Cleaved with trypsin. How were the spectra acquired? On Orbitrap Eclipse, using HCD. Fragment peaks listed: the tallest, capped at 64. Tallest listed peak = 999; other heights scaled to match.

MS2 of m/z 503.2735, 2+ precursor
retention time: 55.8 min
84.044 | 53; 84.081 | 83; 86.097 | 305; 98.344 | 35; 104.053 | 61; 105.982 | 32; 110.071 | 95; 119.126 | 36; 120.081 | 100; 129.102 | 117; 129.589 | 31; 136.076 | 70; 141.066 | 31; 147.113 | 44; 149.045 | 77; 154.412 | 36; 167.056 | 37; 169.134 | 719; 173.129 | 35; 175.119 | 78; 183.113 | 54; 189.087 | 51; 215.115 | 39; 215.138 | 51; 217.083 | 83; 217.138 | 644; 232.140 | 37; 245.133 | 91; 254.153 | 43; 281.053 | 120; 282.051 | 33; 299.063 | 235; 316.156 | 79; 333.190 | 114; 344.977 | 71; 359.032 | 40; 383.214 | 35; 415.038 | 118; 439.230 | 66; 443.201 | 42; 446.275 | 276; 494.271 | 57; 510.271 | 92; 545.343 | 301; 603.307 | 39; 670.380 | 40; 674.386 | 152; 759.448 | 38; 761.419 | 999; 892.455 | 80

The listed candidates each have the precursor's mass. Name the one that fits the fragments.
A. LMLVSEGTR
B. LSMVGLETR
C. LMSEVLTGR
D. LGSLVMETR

C, LMSEVLTGR. b and y ions matched in the spectrum: 5 for A, 3 for B, 9 for C and 2 for D.

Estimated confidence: confident, 99%
Fragment annotation: [(84.044, "immonium E-H2O"), (86.097, "immonium L/I"), (104.053, "immonium M"), (175.119, "y1"), (189.087, "SE-CO internal"), (215.115, "y2-NH3"), (215.138, "LT internal"), (217.083, "SE internal"), (217.138, "a2"), (232.140, "y2"), (245.133, "b2"), (333.190, "y3"), (443.201, "b4-H2O"), (446.275, "y4"), (494.271, "precursor-H2O++"), (545.343, "y5"), (674.386, "y6"), (761.419, "y7"), (892.455, "y8")]